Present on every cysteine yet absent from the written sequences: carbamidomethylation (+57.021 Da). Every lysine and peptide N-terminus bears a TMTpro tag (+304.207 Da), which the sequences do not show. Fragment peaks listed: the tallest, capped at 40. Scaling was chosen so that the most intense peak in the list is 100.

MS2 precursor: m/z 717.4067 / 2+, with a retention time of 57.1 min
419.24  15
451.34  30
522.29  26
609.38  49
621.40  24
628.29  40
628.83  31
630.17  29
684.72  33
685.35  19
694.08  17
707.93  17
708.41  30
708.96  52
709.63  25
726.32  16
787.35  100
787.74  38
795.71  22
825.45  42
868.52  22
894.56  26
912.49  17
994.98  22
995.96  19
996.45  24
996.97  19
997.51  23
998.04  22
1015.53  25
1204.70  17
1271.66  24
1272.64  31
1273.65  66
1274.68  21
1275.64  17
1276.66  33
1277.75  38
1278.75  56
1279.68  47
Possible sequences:
1. NFCVSAK: 0.99
Chemical formula: C51[13C]14H106N12[15N]4O17S
Calculated monoisotopic mass: 1432.7994 Da
Error: -0.4 ppm
Cleavages seen: 6 of 6
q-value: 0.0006
Observed mass: 1432.799 Da
Peak identities: 609.38 y3, 825.45 b4, 451.34 y1, 522.29 y2, 1015.53 y6, 868.52 y5, 912.49 b5, 726.32 b3, 419.24 b1

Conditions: The material is from Macaca mulatta. Experimental condition: run type: fraction series; material: seminal fluid; mixed conditions: pre-THC, moderate THC, heavy THC and post-discontinuation samples plus pooled reference. The enzyme used for digestion was trypsin. The measurements were made on Orbitrap Fusion. Fragments were measured at unit resolution, so match them within 0.5 m/z.